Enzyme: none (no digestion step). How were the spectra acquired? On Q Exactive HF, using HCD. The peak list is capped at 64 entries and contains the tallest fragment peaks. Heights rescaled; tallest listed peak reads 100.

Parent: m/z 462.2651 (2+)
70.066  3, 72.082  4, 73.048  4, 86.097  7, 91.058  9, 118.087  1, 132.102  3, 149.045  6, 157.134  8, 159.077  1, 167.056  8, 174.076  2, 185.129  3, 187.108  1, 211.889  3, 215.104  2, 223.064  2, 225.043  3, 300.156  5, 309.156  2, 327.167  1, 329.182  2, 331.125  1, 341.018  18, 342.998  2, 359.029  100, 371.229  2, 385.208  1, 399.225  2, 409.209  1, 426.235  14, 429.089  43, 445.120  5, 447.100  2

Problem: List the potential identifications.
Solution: AIDVVPPNV, 0.99

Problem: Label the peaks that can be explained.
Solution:
118.087 → y1+ +V
329.182 → y3+ +PN
426.235 → y4+ +P
185.129 → b2+ +AI
300.156 → b3+ +D
399.225 → b4+ +V
215.104 → y2-NH3+
409.209 → y4-NH3+
157.134 → a2+
371.229 → a4+
70.066 → Imm-P
72.082 → Imm-V
86.097 → Imm-L/I

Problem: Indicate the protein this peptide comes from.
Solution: CASP8 and FADD-like apoptosis regulator (CFLAR, O15519), residues 29 to 37.

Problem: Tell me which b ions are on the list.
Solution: b2, b3 and b4.

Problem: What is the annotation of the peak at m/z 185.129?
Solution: The peak at m/z 185.129 is assigned to b2+, which represents the first 2 residues (AI), charge 1+.

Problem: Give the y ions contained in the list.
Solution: y1, y3 and y4.